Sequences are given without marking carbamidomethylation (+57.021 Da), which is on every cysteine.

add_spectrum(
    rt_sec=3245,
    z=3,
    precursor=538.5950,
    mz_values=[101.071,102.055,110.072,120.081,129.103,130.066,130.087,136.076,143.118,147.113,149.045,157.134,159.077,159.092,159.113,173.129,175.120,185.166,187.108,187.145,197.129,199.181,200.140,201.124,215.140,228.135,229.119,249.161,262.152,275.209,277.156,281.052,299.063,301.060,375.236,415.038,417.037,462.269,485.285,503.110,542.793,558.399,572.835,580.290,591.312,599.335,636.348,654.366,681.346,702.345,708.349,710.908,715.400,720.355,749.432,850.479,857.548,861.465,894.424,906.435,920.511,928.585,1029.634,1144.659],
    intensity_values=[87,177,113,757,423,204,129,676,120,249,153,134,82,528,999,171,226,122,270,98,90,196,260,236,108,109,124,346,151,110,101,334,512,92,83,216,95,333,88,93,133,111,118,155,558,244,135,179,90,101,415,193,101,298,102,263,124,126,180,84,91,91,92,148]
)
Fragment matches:
101.07	Q immonium
102.06	E immonium
120.08	F immonium
159.09	W immonium
175.12	y1
262.15	y2
375.24	y3
462.27	y4
580.29	b4
591.31	y5
702.35	y6-H2O
708.35	b5
720.36	y6
894.42	b6
906.44	y7
Ranked matches:
* FRFEQWEESLSR 0.99
Modifications: none; Chemical formula: C73H104N20O22; Monoisotopic mass: 1612.7634 Da; Error: -0.1 ppm; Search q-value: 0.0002

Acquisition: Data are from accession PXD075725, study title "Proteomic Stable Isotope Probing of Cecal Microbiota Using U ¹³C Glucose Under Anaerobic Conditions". enzyme=trypsin. How were the spectra acquired? On Orbitrap Fusion Lumos, using HCD.